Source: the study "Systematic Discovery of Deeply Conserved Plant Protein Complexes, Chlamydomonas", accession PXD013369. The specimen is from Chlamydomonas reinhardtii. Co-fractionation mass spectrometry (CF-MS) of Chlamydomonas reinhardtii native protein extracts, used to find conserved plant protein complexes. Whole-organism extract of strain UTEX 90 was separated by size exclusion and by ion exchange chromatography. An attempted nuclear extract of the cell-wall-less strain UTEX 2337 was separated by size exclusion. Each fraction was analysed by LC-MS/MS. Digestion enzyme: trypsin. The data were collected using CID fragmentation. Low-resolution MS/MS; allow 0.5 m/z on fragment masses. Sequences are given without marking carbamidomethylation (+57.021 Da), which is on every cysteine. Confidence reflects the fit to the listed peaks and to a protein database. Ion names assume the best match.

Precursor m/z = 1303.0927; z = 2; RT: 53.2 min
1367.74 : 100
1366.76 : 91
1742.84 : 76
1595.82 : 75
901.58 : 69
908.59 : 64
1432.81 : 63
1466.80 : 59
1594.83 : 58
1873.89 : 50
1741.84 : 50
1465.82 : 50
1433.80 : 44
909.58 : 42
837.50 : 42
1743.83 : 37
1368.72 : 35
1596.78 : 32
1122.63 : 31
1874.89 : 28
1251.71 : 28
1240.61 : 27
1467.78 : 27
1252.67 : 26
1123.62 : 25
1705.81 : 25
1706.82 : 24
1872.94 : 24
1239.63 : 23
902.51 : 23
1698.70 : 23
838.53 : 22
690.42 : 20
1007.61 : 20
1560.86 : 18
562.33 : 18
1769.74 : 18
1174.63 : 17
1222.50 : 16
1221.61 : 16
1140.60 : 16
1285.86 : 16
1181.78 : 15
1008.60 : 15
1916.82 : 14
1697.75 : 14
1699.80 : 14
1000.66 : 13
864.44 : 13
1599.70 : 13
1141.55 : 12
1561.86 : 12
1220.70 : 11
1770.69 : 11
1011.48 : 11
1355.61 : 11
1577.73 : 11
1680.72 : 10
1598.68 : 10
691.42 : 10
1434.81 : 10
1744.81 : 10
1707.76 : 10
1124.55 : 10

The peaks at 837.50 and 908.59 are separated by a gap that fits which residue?
Observed difference: 71.09. Matching residue: alanine (A). Residue mass: 71.04.

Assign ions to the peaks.
  562.33 y5
  690.42 y6 +Q
  837.50 y7 +F
  908.59 y8 +A
  1007.61 y9 +V
  1122.63 y10 +D
  1251.71 y11 +E
  1366.76 y12 +D
  1465.82 y13 +V
  1594.83 y14 +E
  1741.84 y15 +F
  1872.94 y16 +M
  864.44 b8
  1011.48 b9 +F
  1140.60 b10 +E
  1239.63 b11 +V
  1598.68 b14 +DED
  1697.75 b15 +V
  1221.61 b11-H2O
  1222.50 b11-NH3
  1680.72 b15-NH3
  691.42 y6 M+1
  838.53 y7 M+1
  909.58 y8 M+1
  1008.60 y9 M+1
  1123.62 y10 M+1
  1141.55 b10 M+1
  1252.67 y11 M+1
  1599.70 b14 M+1

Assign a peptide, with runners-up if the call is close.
{"LMSSDAQMFEVDEDVAFQSQTVK": "99%"}

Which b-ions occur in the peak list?
b8, b9, b10, b11, b14 and b15.

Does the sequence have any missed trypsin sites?
No, none.

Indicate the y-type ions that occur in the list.
y5, y6, y7, y8, y9, y10, y11, y12, y13, y14, y15 and y16.

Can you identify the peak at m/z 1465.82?
m/z 1465.82, ion y13, the last 13 residues (VDEDVAFQSQTVK), charge 1+.